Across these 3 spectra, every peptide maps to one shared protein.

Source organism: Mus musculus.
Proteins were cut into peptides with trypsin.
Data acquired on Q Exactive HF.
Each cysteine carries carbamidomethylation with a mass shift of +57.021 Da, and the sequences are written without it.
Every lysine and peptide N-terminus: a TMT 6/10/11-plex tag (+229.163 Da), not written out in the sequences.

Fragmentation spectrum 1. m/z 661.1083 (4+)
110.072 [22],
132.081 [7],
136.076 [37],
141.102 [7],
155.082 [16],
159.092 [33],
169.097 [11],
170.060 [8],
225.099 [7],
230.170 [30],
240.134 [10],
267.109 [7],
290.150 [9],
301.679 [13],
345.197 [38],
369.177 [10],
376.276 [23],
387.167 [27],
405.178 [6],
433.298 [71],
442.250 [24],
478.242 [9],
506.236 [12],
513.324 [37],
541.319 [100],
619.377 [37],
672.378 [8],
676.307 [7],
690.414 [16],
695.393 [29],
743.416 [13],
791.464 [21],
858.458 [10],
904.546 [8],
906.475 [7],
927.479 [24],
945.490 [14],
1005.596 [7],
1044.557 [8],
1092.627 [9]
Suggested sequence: DPVPGYSVPAAEHSTITAWGK (99%)
Peaks accounted for:
376.276	y1
433.298	y2
619.377	y3
690.414	y4
791.464	y5
904.546	y6
1005.596	y7
1092.627	y8
345.197	b1
442.250	b2
541.319	b3
695.393	b5
858.458	b6
945.490	b7
1044.557	b8
301.679	y3-NH3 2+
927.479	b7-H2O
513.324	a3
141.102	int. PA-CO
155.082	int. PG
169.097	int. PA
225.099	int. HS
240.134	int. PAA
267.109	int. EH
369.177	int. PAAE
405.178	int. PGYS
506.236	int. PAAEH
110.072	immonium H
136.076	immonium Y
159.092	immonium W
230.170	tag ion

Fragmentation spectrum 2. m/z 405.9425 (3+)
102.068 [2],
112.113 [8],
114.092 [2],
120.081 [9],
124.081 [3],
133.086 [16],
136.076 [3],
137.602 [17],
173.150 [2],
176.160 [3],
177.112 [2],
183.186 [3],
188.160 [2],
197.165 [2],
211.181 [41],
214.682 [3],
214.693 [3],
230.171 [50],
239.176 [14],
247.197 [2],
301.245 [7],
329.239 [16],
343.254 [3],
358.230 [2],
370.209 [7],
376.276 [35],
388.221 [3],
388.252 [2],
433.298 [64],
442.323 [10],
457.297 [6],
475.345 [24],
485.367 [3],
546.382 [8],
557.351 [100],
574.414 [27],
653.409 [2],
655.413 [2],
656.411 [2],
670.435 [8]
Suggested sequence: VLDILGK (99%)
Peaks accounted for:
376.276	y1
433.298	y2
546.382	y3
329.239	b1
442.323	b2
557.351	b3
670.435	b4
301.245	a1
230.171	tag ion

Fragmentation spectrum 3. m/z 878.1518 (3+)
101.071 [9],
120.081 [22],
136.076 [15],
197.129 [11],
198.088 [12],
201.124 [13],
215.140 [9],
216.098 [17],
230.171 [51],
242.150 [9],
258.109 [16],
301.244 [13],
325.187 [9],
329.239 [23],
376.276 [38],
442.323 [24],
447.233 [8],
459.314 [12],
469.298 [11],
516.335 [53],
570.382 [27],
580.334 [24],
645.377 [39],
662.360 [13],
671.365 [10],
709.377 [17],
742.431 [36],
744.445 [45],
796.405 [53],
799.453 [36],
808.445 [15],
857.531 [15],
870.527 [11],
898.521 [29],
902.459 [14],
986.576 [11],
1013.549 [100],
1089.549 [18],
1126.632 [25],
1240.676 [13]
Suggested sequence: VIQGDGVDINTLQEIVEGM[Oxidation]K (99%)
Peaks accounted for:
376.276	y1
580.334	y3
709.377	y4
808.445	y5
329.239	b1
442.323	b2
570.382	b3
742.431	b5
799.453	b6
898.521	b7
1013.549	b8
1126.632	b9
1240.676	b10
459.314	y2-CH4SO
516.335	y3-CH4SO
645.377	y4-CH4SO
744.445	y5-CH4SO
857.531	y6-CH4SO
986.576	y7-CH4SO
301.244	a1
870.527	a7
197.129	int. TL-H2O
198.088	int. NT-H2O
215.140	int. TL
216.098	int. NT
242.150	int. IQ
258.109	int. QE
101.071	immonium Q
230.171	tag ion

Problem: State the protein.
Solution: Nicotinamide phosphoribosyltransferase (Nampt, Q99KQ4).

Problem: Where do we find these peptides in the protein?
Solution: DPVPGYSVPAAEHSTITAWGK (235-255), VLDILGK (324-330), VIQGDGVDINTLQEIVEGMK (350-369).

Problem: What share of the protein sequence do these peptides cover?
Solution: Out of 491 residues, 48; that is 10%.